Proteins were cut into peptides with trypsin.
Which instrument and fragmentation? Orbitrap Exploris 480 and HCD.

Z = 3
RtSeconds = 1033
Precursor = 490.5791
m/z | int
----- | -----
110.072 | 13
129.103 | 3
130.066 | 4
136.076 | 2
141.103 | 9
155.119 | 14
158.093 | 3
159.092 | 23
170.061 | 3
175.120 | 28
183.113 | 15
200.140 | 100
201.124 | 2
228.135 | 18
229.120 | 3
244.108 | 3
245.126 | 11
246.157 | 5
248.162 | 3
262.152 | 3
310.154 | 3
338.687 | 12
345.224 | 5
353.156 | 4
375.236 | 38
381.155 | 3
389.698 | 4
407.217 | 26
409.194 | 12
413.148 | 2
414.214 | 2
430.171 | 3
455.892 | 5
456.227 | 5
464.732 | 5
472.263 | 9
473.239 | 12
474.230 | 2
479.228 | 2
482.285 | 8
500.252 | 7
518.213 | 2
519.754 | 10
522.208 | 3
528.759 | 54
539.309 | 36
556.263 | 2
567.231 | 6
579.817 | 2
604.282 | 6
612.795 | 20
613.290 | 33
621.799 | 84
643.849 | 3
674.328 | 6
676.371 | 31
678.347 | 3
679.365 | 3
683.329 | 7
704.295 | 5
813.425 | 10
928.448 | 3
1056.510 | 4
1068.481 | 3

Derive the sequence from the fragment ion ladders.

The precursor ion at m/z 490.5791 carries charge 3+, so its neutral mass is 1468.715 Da.

y series, C-terminal residue first, counted from water plus a proton (19.018):
y1 175.120: +156.102 = R
y2 246.157: +71.037 = A
y3 345.224: +99.067 = V
y4 482.285: +137.061 = H
y5 539.309: +57.024 = G
y6 676.371: +137.062 = H
y7 813.425: +137.054 = H
y8 928.448: +115.023 = D
y? 1056.510: +128.062 = maybe Q, or A + G; order not shown
Subtract the last y ion from the whole peptide (MH+): 413.21 = a gap (residues unknown)

Reading the b ions from the N-terminus, with a proton (1.007) as the start:
b2 228.135: +227.128 = maybe A + R, or L/I + N, or Q + V; order not shown
b3 414.214: +186.079 = W

Result: (227.128 Da)W(128.062 Da)DHHGHVAR, incomplete where a mass is shown.

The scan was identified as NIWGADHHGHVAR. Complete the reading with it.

The gap of 227.128 is NI, calculated 227.127.
The gap of 128.062 is GA, calculated 128.059.
Calculated mass 1468.707 Da; observed 1468.715 Da.

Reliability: near certain
Peak identities: 110.072 (imm(H)); 158.093 (y1-NH3); 159.092 (imm(W)); 175.120 (y1); 200.140 (a2); 228.135 (b2); 244.108 (int. WG); 246.157 (y2); 338.687 (y6++); 345.224 (y3); 381.155 (int. GADH); 407.217 (y7++); 414.214 (b3); 430.171 (int. WGAD); 464.732 (y8++); 482.285 (y4); 500.252 (y9++); 519.754 (y10-H2O++); 528.759 (y10++); 539.309 (y5); 604.282 (b11-NH3++); 612.795 (b11++); 613.290 (y11-NH3++); 621.799 (y11++); 676.371 (y6); 678.347 (y12++); 813.425 (y7); 928.448 (y8); 1056.510 (y10)